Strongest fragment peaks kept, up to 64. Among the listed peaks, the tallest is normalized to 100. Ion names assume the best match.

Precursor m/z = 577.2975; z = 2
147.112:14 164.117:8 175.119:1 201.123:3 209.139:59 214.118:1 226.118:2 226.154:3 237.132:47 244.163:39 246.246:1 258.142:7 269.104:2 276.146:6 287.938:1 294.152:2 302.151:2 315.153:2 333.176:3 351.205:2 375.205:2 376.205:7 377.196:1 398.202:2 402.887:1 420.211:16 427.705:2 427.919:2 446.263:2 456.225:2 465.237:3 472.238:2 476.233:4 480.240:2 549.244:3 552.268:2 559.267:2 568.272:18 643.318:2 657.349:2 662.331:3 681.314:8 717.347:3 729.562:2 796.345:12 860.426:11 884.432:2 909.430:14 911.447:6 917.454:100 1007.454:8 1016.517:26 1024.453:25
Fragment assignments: 147.112: y1 +K, 333.176: y3 +GE, 420.211: y4 +S, 549.244: y5 +E, 662.331: y6 +L, 860.426: y8 +PT, 917.454: y9 +G, 1016.517: y10 +V, 237.132: b2 +HV, 294.152: b3 +G, 1007.454: b10, 258.142: y2-H2O, 276.146: b3-H2O, 209.139: a2
Plausible peptides:
- HVGPTLESGEK: 0.99
Modified residues: none | Precursor mass error: +2.6 ppm | Backbone bonds with an ion: 8 of 10 | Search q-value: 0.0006 | Precursor neutral mass: 1152.580 Da

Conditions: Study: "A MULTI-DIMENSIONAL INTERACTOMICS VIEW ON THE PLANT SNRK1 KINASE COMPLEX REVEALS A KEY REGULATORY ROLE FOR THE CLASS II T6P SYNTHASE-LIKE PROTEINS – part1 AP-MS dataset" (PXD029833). The sample was sourced from Arabidopsis thaliana. Digestion was done with trypsin.